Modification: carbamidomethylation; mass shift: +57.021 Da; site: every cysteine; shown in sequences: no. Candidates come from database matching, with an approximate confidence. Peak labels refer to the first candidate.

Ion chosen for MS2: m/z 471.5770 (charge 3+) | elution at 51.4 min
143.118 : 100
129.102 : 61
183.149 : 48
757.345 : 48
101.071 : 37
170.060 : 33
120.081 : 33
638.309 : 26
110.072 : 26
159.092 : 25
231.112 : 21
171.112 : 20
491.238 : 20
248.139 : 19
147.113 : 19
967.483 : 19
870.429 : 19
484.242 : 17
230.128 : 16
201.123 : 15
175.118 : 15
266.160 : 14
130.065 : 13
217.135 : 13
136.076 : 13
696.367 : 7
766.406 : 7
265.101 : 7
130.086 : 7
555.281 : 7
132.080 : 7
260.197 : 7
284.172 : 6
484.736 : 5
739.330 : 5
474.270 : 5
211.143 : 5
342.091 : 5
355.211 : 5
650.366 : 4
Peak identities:
y1 147.113
y2 284.172
y3 355.211
y5 555.281
y7 757.345
y8 870.429
y9 967.483
y9 2+ 484.242
b2 171.112
y1-H2O 129.102
y1-NH3 130.086
y2-H2O 266.160
y7-H2O 739.330
a2 143.118
internal PI-CO 183.149
internal IS 201.123
internal PI 211.143
Q immonium 101.071
H immonium 110.072
F immonium 120.081
ID: GLQFPISDEAAHK
How sure: 99%
Also possible: -
PTMs: none
Theoretical neutral mass: 1411.7096 Da
Mass error: -0.3 ppm
Matched intensity: 66%
Cleavages seen: 8 of 12
Neutral mass: 1411.709 Da
Stretches of unproven order: G1-L2, Q3-F4, S7-D8, E9-A10

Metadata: Source organism: Dreissena polymorpha. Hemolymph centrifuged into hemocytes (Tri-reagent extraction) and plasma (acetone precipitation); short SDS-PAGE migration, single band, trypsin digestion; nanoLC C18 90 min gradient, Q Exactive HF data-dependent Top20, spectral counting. The protein sample was treated with trypsin for digestion. Acquisition was done on Q Exactive HF.